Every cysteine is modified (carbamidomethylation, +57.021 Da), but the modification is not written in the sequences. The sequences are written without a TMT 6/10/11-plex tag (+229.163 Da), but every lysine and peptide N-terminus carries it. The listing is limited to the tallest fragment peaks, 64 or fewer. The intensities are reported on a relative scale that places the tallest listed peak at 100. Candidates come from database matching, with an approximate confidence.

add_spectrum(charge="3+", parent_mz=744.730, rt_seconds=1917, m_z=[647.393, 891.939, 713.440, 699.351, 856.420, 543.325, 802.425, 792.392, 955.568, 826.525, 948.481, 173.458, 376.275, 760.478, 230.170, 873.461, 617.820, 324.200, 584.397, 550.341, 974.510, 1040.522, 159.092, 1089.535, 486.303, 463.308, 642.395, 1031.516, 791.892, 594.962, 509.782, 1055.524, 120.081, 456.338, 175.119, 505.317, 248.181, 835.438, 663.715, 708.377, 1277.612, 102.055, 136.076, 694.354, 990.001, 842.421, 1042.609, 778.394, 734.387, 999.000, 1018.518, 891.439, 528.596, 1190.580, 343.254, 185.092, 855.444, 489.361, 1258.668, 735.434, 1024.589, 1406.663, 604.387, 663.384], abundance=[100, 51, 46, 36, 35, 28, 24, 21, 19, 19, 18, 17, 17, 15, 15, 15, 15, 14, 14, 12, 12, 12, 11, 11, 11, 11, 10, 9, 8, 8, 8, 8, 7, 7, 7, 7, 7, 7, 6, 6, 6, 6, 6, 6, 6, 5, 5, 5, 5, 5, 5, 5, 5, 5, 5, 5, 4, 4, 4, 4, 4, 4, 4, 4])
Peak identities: 102.055 [Imm-E], 175.119 [y(1)], 230.170 [intact tag], 343.254 [b(1)], 456.338 [b(2)], 486.303 [y(4)], 543.325 [y(5)], 584.397 [b(3)], 642.395 [y(6)], 713.440 [b(4)], 802.425 [y(7)], 826.525 [b(5)], 855.444 [y(8)-18], 873.461 [y(8)], 955.568 [b(6)], 974.510 [y(9)], 1024.589 [b(7)-18], 1089.535 [y(10)], 1190.580 [y(11)], 1258.668 [b(9)], 1277.612 [y(12)], 1406.663 [y(13)]
Best hit: ILQEIESTDTACVGPTLR
Estimated confidence: near certain
Modified residues: only the fixed ones
Elemental formula: C92[13C]4H163N24[15N]O33S
Calculated mass: 2231.1670 Da
Intensity explained: 34%
Bonds covered: 15 of 17
Source protein: Exocyst complex component 6 (EXOC6, Q8TAG9)
Protein positions: 17-34
Observed mass: 2231.168 Da
Order taken from the database: P15-L17

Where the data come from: Species of origin: Homo sapiens. The protease used was trypsin. Acquired on Orbitrap Fusion with HCD.